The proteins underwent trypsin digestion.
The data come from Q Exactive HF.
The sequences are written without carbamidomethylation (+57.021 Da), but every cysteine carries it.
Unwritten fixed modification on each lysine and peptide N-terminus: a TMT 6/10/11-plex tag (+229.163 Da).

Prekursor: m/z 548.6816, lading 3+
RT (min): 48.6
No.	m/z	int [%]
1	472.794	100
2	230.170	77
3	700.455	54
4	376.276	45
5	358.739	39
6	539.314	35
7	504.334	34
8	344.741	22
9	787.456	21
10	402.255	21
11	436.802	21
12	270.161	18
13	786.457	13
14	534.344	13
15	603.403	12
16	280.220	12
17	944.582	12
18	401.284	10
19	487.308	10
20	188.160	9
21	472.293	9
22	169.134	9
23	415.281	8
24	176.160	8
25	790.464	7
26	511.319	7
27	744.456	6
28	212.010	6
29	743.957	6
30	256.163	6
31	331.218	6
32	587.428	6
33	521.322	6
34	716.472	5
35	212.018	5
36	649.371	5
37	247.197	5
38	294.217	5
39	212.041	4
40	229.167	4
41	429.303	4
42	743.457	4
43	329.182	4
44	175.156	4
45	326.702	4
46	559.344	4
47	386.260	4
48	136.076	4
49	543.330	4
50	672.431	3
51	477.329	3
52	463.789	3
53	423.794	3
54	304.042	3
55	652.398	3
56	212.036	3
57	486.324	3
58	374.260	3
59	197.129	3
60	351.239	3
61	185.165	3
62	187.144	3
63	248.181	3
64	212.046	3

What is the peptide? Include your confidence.
EKLDNLPK
How sure: probable, 85%
Next best: KELDNLPK (unlikely, 5%)

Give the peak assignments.
472.794 b4²⁺, 230.170 intact tag, 700.455 y4, 376.276 y1, 358.739 b2²⁺, 944.582 b4, 415.281 b3²⁺, 331.218 a1, 716.472 b2, 463.789 b4-H2O²⁺
Probably co-isolated: TAHIVLEDGTK, charge 3, m/z 547.99; its peaks: 402.255 b2, 534.344 y3, 539.314 b3, 649.371 y4, 652.398 b4